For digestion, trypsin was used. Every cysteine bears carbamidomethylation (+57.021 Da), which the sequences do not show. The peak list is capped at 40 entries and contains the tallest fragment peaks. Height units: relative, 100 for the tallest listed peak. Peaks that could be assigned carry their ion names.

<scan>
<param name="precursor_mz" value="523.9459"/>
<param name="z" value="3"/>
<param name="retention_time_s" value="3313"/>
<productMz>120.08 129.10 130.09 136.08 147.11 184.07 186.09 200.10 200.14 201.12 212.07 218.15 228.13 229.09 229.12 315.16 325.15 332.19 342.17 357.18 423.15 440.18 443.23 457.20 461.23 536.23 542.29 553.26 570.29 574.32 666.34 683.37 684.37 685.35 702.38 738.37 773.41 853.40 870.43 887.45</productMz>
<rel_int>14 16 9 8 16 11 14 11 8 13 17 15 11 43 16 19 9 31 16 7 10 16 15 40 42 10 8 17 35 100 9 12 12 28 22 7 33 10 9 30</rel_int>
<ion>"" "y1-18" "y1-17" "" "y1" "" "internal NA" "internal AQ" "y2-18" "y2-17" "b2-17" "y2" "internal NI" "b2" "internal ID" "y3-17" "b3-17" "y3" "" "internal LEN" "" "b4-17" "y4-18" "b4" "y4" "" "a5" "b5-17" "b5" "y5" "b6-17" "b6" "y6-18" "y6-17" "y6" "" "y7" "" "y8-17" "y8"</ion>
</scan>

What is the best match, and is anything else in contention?
NNIDLLNAQLENAK (confident)

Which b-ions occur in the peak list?
b2, b4, b5 and b6.